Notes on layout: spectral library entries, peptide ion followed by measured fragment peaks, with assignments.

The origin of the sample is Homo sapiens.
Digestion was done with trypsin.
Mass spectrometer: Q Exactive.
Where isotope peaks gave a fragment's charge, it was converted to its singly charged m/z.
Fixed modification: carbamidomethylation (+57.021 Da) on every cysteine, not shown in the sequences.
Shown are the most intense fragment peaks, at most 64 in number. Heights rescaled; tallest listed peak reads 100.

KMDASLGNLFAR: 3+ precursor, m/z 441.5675
101.071 7
102.055 21
104.053 12 immonium M
110.071 9
115.087 7
120.081 71 immonium F
125.071 14
127.050 7
129.052 7
129.102 41
130.065 10
130.086 13
133.086 12
136.076 7
143.118 65 internal LG-CO
147.113 16
153.102 9
155.082 10
158.093 11 y1-NH3
159.092 13
171.113 29 internal LG
172.071 14 internal GN
173.078 20
173.092 31
175.119 54 y1
183.112 9
191.117 9 internal FA-CO
200.139 8
201.087 23
216.123 9
217.103 13
219.112 8 internal FA
228.123 10
229.131 11 y2-NH3
234.144 28
240.134 18
246.156 55 y2
256.143 19
261.131 8
274.103 6 internal DAS
284.139 23
293.653 8
333.212 8
348.154 10
376.198 7 y3-NH3
387.202 12
393.223 100 y3
444.194 6
446.206 8 b4
449.279 8
457.238 12
506.307 31 y4
515.228 20 b5-H2O
533.236 29 b5
620.353 13 y5
627.317 9
660.345 46 y6-NH3
677.371 34 y6
681.368 25
703.342 7 b7
733.380 8
800.357 6 b8-NH3
817.384 13 b8
865.463 18
Confidence: high